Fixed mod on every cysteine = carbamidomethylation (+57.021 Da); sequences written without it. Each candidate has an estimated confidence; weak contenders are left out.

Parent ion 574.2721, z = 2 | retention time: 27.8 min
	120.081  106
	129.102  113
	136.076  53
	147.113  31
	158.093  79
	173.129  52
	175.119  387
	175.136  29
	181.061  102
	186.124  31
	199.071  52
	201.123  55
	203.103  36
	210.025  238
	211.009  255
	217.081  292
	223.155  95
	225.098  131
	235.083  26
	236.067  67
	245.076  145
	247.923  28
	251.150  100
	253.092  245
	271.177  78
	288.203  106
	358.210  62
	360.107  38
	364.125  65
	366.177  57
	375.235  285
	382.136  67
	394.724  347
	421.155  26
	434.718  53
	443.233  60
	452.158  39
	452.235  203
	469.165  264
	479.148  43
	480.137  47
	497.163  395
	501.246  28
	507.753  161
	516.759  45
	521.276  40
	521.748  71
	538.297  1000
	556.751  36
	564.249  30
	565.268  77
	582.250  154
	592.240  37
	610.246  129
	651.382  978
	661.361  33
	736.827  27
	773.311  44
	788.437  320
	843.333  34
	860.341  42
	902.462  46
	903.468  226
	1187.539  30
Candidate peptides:
- DEDHLYSIR: 0.99
Mods: none; Elemental formula: C49H74N14O18; Theoretical neutral mass: 1146.5306 Da; Error: -0.8 ppm; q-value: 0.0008; Cleavage: one end was not made by the enzyme; Order not fixed by the main ion series: none
Peak assignments:
	120.081  106 [?]
	129.102  113 [?]
	136.076  53 [Y immonium]
	147.113  31 [?]
	158.093  79 [y1-NH3]
	173.129  52 [int SI-CO]
	175.119  387 [y1]
	175.136  29 [?]
	181.061  102 [?]
	186.124  31 [?]
	199.071  52 [?]
	201.123  55 [int SI]
	203.103  36 [?]
	210.025  238 [?]
	211.009  255 [?]
	217.081  292 [a2]
	223.155  95 [int HL-CO]
	225.098  131 [int DH-CO]
	235.083  26 [?]
	236.067  67 [?]
	245.076  145 [b2]
	247.923  28 [?]
	251.150  100 [int HL]
	253.092  245 [int DH]
	271.177  78 [y2-NH3]
	288.203  106 [y2]
	358.210  62 [y3-NH3]
	360.107  38 [b3]
	364.125  65 [int EDH-H2O]
	366.177  57 [int DHL]
	375.235  285 [y3]
	382.136  67 [int EDH]
	394.724  347 [y6 2+]
	421.155  26 [?]
	434.718  53 [?]
	443.233  60 [y7-H2O 2+]
	452.158  39 [?]
	452.235  203 [y7 2+]
	469.165  264 [a4]
	479.148  43 [b4-H2O]
	480.137  47 [?]
	497.163  395 [b4]
	501.246  28 [int HLYS]
	507.753  161 [y8-H2O 2+]
	516.759  45 [y8 2+]
	521.276  40 [y4-NH3]
	521.748  71 [?]
	538.297  1000 [y4]
	556.751  36 [?]
	564.249  30 [?]
	565.268  77 [parent-H2O 2+]
	582.250  154 [a5]
	592.240  37 [b5-H2O]
	610.246  129 [b5]
	651.382  978 [y5]
	661.361  33 [?]
	736.827  27 [?]
	773.311  44 [b6]
	788.437  320 [y6]
	843.333  34 [?]
	860.341  42 [b7]
	902.462  46 [?]
	903.468  226 [y7]
	1187.539  30 [?]

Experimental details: Sample details: organism: Plasmodium falciparum. For digestion, trypsin was used. Fragmentation mode: HCD.